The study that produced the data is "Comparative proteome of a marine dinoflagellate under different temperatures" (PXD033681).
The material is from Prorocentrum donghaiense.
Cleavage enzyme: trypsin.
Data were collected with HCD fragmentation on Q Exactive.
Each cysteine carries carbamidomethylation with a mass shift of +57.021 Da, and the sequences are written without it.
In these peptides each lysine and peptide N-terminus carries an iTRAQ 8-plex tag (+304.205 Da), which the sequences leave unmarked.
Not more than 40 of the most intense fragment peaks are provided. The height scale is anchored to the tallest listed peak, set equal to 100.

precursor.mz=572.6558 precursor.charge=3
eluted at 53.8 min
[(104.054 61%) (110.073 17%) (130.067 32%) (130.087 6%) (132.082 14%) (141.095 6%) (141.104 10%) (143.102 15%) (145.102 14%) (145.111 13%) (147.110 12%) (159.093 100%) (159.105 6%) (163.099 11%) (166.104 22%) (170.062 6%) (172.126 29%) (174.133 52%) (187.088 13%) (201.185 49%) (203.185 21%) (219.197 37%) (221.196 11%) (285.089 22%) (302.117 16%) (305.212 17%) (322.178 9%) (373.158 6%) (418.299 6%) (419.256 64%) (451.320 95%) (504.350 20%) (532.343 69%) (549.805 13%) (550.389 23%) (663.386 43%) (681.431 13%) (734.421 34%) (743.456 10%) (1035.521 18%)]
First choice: NLMAWDMVK, probable, 90%
Elemental formula: C63[13C]14H126N18[15N]2O19S2 | Theoretical neutral mass: 1714.9360 Da | Share of listed intensity explained: 55% | Backbone bonds with an ion: 7 of 8 | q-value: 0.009 | Protein: Uncharacterized protein (PCOR1329_LOCUS71506, A0ABN9X0U8) | Residues: 202-210 | Measured neutral mass: 1714.946 Da
Ion assignments:
104.054	imm(M)
159.093	imm(W)
302.117	int(WD)
305.212	cleaved tag
419.256	b1
451.320	y1
504.350	a2
532.343	b2
550.389	y2
663.386	b3
681.431	y3
734.421	b4
1035.521	b6